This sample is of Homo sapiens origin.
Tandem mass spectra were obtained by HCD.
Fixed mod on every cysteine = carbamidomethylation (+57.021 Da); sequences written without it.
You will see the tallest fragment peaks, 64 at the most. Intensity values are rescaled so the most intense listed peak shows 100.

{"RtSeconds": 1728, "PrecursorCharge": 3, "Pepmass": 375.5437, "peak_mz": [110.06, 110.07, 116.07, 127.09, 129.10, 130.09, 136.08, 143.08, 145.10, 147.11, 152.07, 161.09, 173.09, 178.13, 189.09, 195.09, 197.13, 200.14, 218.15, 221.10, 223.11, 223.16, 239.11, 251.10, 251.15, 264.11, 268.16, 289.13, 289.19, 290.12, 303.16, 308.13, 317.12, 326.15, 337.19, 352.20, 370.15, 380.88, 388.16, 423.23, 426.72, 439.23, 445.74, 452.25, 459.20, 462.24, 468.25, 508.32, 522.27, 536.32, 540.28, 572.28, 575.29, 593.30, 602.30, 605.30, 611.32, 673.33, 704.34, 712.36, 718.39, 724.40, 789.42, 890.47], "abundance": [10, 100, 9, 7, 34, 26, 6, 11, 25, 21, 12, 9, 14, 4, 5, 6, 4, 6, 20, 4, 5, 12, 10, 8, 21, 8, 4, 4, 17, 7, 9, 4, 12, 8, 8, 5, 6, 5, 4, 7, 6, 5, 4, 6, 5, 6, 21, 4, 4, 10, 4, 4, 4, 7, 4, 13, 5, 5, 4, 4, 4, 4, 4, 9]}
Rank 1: HLTALHYAAK - secure, 99%
Elemental formula: C52H81N15O13 | Error: -4.0 ppm | Bond coverage: 8 of 9 | Species: Homo sapiens | Residues whose order the peaks leave open: H1-L2
Annotated peaks:
- y(1), 147.11
- y(2), 218.15
- y(3), 289.19
- y(3)²⁺, 145.10
- y(4), 452.25
- b(2), 251.15
- b(3), 352.20
- b(4), 423.23
- b(5), 536.32
- b(6)²⁺, 337.19
- y(1)-H2O, 129.10
- y(1)-NH3, 130.09
- y(2)-H2O, 200.14
- y(5)-NH3, 572.28
- a(2), 223.16
- a(5), 508.32
- int(AA), 143.08
- int(TA), 173.09
- imm H, 110.07
- imm Y, 136.08